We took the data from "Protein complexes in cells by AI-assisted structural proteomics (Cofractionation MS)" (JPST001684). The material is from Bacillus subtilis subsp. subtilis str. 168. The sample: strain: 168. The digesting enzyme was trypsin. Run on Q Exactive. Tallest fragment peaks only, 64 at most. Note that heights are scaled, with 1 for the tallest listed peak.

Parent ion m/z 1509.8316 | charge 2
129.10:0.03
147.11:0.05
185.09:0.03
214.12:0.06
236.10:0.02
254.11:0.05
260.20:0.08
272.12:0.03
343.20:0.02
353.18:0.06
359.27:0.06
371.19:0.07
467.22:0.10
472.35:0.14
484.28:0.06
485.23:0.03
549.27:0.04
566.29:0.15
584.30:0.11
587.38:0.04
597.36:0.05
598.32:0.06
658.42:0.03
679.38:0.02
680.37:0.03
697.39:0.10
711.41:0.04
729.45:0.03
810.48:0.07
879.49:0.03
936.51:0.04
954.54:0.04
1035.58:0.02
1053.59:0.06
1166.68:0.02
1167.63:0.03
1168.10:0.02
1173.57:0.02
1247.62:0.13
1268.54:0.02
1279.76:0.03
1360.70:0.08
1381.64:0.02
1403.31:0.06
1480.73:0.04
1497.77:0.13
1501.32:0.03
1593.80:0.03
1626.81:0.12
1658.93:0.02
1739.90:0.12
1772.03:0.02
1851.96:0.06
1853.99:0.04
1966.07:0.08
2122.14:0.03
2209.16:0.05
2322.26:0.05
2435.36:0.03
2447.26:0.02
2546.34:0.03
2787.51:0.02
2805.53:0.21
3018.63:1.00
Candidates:
1) VNPSSVILSGVLLLEHLGW[Dioxidation]NEAADLVIK	probable
Molecular formula: C137H224N34O42; Calculated mass: 3017.6437 Da; Mass error: +1.6 ppm; Matched intensity: 84%; Bond coverage: 19 of 27; Protein's organism: Bacillus subtilis; Observed mass: 3017.649 Da
Interpreted peaks: 129.10 y_1-H2O, 147.11 y_1, 185.09 PS internal, 214.12 b_2, 254.11 PSS-H2O internal, 260.20 y_2, 272.12 PSS internal, 359.27 y_3, 371.19 PSSV internal, 467.22 b_5-H2O, 472.35 y_4, 484.28 PSSVI internal, 566.29 b_6-H2O, 584.30 b_6, 587.38 y_5, 597.36 PSSVIL internal, 658.42 y_6, 679.38 b_7-H2O, 680.37 b_7-NH3, 697.39 b_7, 729.45 y_7, 810.48 b_8, 879.49 b_9-H2O, 936.51 b_10-H2O, 1035.58 b_11-H2O, 1053.59 b_11, 1166.68 b_12, 1173.57 y_10-NH3, 1247.62 y_11, 1279.76 b_13, 1360.70 y_12, 1480.73 y_13-NH3, 1497.77 y_13, 1501.32 parent-NH3²⁺, 1626.81 y_14, 1658.93 b_16, 1739.90 y_15, 1772.03 b_17, 1966.07 y_17, 2122.14 y_19, 2322.26 y_21, 2435.36 y_22, 2787.51 y_26-H2O, 2805.53 y_26, 3018.63 parent